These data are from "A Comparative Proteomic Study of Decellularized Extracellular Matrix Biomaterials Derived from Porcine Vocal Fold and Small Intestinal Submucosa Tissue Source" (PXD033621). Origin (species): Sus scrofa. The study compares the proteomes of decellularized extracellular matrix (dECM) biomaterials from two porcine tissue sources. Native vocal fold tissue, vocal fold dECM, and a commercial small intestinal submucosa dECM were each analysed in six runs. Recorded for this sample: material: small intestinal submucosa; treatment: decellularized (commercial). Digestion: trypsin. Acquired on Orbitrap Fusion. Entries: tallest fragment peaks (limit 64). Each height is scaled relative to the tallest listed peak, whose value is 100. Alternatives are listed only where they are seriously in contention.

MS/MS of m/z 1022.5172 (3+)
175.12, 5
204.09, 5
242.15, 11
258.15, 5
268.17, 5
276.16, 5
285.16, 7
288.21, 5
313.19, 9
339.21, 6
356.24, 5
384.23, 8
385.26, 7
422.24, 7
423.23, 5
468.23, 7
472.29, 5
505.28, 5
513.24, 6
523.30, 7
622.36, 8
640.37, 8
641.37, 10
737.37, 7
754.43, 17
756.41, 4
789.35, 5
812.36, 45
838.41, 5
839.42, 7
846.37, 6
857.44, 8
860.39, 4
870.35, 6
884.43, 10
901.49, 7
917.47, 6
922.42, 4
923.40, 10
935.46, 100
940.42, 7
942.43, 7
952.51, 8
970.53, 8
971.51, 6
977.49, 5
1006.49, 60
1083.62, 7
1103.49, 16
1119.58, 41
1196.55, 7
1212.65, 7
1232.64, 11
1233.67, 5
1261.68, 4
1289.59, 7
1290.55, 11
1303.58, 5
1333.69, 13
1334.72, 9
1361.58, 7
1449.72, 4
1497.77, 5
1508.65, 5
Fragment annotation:
m/z 935.46: y8
m/z 1006.49: y9
m/z 1119.58: y10
m/z 1333.69: y12
m/z 242.15: b3
m/z 1232.64: y11
m/z 641.37: b8
m/z 313.19: b4
m/z 952.51: b11-H2O
m/z 857.44: b10
m/z 970.53: b11
m/z 384.23: b5
m/z 737.37: y6
m/z 1212.65: b13
m/z 1083.62: b12
m/z 839.42: b10-H2O
m/z 468.23: y8²⁺
m/z 513.24: internal PTNEA
m/z 276.16: y2
m/z 1497.77: y29²⁺
m/z 423.23: y3
m/z 838.41: y7
m/z 356.24: a5
m/z 258.15: y2-H2O
Call: AAVAASGLN(deam)TLLEGDGQYTLLAPTNEAFEK
Estimated probability: 95%
Not ruled out: nothing close
Calculated mass: 3064.5241 Da
Explained intensity: 54%
Backbone bonds with an ion: 18 of 29
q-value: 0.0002
Measured neutral mass: 3064.530 Da
Order not shown by the fragments: A2-V3, S6-L8, N9-T10, G14-Y18, N25-A27, E29-K30